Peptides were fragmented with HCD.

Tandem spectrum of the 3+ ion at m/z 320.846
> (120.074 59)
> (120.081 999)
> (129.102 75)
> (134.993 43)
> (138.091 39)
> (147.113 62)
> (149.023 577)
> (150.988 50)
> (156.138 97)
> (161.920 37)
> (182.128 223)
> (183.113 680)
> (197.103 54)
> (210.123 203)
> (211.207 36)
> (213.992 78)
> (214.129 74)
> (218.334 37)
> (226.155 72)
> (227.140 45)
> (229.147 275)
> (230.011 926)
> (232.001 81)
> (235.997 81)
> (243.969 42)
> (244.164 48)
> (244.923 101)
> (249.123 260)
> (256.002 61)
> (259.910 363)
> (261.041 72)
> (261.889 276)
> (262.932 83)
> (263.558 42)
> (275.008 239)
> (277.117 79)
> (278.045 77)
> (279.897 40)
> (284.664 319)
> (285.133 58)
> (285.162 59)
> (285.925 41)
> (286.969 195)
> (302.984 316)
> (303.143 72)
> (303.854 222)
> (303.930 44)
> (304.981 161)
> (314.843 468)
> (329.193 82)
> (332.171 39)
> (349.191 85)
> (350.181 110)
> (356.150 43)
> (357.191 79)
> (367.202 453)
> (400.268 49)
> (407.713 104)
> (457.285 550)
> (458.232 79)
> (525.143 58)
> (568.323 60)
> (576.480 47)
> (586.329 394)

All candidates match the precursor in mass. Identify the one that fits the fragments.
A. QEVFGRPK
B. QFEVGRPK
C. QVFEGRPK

C, peptide QVFEGRPK.

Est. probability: 99%
Assigned peaks: {"120.081": "imm F", "129.102": "y1-18", "147.113": "y1", "210.123": "b2-18", "226.155": "y2-18", "227.140": "y2-17", "229.147": "y4^2", "244.164": "y2", "284.664": "y5-18^2", "314.843": "parent-18^3", "350.181": "b6-18^2", "357.191": "b3-18", "367.202": "y6^2", "400.268": "y3", "407.713": "b7^2", "457.285": "y4", "568.323": "y5-18", "586.329": "y5"}